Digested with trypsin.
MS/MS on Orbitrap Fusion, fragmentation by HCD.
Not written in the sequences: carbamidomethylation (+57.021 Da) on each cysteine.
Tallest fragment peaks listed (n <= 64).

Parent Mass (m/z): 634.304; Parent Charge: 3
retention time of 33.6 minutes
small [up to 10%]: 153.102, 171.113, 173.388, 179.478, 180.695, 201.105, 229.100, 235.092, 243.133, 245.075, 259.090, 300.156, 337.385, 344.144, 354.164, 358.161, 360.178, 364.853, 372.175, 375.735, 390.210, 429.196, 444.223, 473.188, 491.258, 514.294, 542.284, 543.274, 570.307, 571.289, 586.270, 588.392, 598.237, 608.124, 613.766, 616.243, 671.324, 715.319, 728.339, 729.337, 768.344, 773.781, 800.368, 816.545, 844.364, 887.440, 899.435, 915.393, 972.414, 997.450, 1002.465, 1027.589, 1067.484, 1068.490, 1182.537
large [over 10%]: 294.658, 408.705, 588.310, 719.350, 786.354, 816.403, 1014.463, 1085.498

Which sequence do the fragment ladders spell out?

The precursor sits at m/z 634.304 with charge 3+, so the neutral mass is 1899.890 Da.

y ions in order from the C-terminus, measured from water plus a proton (19.018):
y(n) 390.210: +371.192 = a gap that this step does not resolve
y(n) 491.258: +101.048 = T
y(n) 588.310: +97.052 = P
y(n) 719.350: +131.040 = M
y(n) 816.403: +97.053 = P
y(n) 887.440: +71.037 = A
y(n) 1002.465: +115.025 = D
From the final y ion to the full peptide (MH+): 898.43 = a gap that this step does not resolve

b series from the N-terminal end, starting value H+ (1.007):
b2 171.113: +170.106 = a gap that fits A + V, or G + L/I (order open)
b3 300.156: +129.043 = E
b4 429.196: +129.040 = E
b5 542.284: +113.088 = L/I
b6 671.324: +129.040 = E
b7 786.354: +115.030 = D
b8 899.435: +113.081 = L/I
b9 1014.463: +115.028 = D
b10 1085.498: +71.035 = A

From these steps alone: [170.106]EELEDLDAPMPT[371.192]. L is written for L/I.

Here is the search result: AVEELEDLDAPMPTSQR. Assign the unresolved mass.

170.106 Da is AV, whose residues add up to 170.106.
371.192 Da is SQR, whose residues add up to 371.192.
Peptide mass: 1899.888 Da (calculated).

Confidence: near certain, 99%
Interpreted peaks:
- b2-H2O, 153.10
- b2, 171.11
- PM-CO internal, 201.11
- PM internal, 229.10
- EL internal, 243.13
- ED internal, 245.08
- EE internal, 259.09
- y5^2, 294.66
- b3, 300.16
- DLD internal, 344.14
- EEL-H2O internal, 354.16
- VEE internal, 358.16
- y6^2, 360.18
- EEL internal, 372.18
- y3, 390.21
- y7^2, 408.71
- b4, 429.20
- y8^2, 444.22
- EDLD internal, 473.19
- y4, 491.26
- b5, 542.28
- y5, 588.31
- b6, 671.32
- y6, 719.35
- y13-NH3^2, 728.34
- b7-H2O, 768.34
- b7, 786.35
- y7, 816.40
- y8, 887.44
- b8, 899.44
- y9, 1002.47
- b9, 1014.46
- b10-H2O, 1067.48
- b10, 1085.50